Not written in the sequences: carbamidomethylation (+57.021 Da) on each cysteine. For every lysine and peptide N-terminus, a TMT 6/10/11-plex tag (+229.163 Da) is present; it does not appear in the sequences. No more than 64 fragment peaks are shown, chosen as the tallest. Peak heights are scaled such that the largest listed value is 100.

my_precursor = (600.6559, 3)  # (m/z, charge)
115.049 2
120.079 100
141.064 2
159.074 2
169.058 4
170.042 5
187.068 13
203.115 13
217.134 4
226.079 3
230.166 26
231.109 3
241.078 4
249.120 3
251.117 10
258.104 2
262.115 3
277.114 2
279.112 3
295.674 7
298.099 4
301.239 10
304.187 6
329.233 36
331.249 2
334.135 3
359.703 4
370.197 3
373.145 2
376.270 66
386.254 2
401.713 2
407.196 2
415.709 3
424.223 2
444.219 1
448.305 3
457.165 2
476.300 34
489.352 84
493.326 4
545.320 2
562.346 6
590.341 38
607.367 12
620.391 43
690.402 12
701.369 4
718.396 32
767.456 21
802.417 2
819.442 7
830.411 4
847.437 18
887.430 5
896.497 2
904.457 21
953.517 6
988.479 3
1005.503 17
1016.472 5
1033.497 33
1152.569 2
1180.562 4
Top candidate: VFNQEGEFMLK 0.99
PTMs: only the fixed ones | Mass error: -13.0 ppm | Explained intensity: 87% | Precursor neutral mass: 1798.946 Da | Order not shown by the fragments: none
Fragment matches:
115.049 2 "?"
120.079 100 "F immonium"
141.064 2 "?"
159.074 2 "internal-EG-CO"
169.058 4 "internal-EG-H2O"
170.042 5 "?"
187.068 13 "internal-EG"
203.115 13 "?"
217.134 4 "?"
226.079 3 "?"
230.166 26 "cleaved tag"
231.109 3 "?"
241.078 4 "?"
249.120 3 "internal-EF-CO"
251.117 10 "internal-FM-CO"
258.104 2 "internal-QE"
262.115 3 "internal-FN"
277.114 2 "internal-EF"
279.112 3 "internal-FM"
295.674 7 "?"
298.099 4 "?"
301.239 10 "a1"
304.187 6 "?"
329.233 36 "b1"
331.249 2 "?"
334.135 3 "internal-GEF"
359.703 4 "?"
370.197 3 "?"
373.145 2 "?"
376.270 66 "y1"
386.254 2 "?"
401.713 2 "?"
407.196 2 "?"
415.709 3 "?"
424.223 2 "?"
444.219 1 "?"
448.305 3 "a2"
457.165 2 "?"
476.300 34 "b2"
489.352 84 "y2"
493.326 4 "?"
545.320 2 "?"
562.346 6 "a3"
590.341 38 "b3"
607.367 12 "?"
620.391 43 "y3"
690.402 12 "a4"
701.369 4 "b4-NH3"
718.396 32 "b4"
767.456 21 "y4"
802.417 2 "?"
819.442 7 "a5"
830.411 4 "b5-NH3"
847.437 18 "b5"
887.430 5 "b6-NH3"
896.497 2 "y5"
904.457 21 "b6"
953.517 6 "y6"
988.479 3 "?"
1005.503 17 "a7"
1016.472 5 "b7-NH3"
1033.497 33 "b7"
1152.569 2 "a8"
1180.562 4 "b8"

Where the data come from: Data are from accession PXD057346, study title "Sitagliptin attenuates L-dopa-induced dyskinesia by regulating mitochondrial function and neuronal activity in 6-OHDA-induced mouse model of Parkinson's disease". Organism of origin: Mus musculus. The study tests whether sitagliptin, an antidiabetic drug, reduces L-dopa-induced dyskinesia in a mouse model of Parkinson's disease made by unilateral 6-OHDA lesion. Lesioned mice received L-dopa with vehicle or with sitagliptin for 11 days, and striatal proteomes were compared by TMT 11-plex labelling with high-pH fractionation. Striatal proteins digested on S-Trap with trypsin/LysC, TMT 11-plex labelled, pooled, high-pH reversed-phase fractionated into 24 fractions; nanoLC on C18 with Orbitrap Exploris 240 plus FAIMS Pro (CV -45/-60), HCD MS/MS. Proteolysis was carried out with trypsin. Acquired on Orbitrap Exploris 240 with HCD.